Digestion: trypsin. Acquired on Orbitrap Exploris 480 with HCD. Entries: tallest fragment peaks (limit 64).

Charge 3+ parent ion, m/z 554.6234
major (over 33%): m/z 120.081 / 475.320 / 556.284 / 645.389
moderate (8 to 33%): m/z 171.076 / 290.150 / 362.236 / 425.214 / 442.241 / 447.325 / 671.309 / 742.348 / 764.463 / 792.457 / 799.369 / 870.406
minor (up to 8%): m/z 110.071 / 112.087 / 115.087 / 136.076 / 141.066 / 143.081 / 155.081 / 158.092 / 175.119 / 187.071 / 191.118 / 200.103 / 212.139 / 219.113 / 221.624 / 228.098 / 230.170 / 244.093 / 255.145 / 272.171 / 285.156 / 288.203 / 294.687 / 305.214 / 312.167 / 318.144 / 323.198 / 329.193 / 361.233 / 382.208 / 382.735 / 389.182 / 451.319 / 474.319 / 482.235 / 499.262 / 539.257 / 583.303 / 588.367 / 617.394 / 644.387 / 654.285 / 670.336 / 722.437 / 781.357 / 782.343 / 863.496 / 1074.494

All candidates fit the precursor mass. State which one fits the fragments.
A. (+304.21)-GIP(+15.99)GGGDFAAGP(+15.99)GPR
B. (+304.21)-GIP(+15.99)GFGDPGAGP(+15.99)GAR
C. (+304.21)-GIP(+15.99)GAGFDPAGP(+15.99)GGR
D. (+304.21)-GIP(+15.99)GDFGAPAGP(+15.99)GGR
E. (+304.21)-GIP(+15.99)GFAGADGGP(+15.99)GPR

(+304.21)-GIP(+15.99)GFAGADGGP(+15.99)GPR, choice E.

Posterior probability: 0.90
Fragment matches: Imm-F at 120.081, b4 at 645.389, b2 at 475.320, y6 at 556.284, y9 at 799.369, b1 at 362.236, y7 at 671.309, a2 at 447.325, int. P(+15.99)G at 171.076, y10 at 870.406, b5 at 792.457, y4-NH3 at 425.214, y4 at 442.241, a5 at 764.463, y8 at 742.348, y2-NH3 at 255.145, y5 at 499.262, int. P(+15.99)G-CO at 143.081, int. P(+15.99)GF at 318.144, y1 at 175.119, a4 at 617.394, y5-NH3 at 482.235, y4²⁺ at 221.624, y6-NH3 at 539.257, intact tag at 305.214, int. FA-CO at 191.118, int. GAD at 244.093, b3 at 588.367, y2 at 272.171, int. AGA at 200.103, y9-H2O at 781.357, Imm-R-NH3 at 112.087, int. GP at 155.081, int. P(+15.99)GFA at 389.182, y3-NH3 at 312.167, y1-NH3 at 158.092, y9-NH3 at 782.343, y7-NH3 at 654.285, b6 at 863.496, int. FA at 219.113, y12 at 1074.494, int. AD at 187.071, int. GGP(+15.99) at 228.098, y3 at 329.193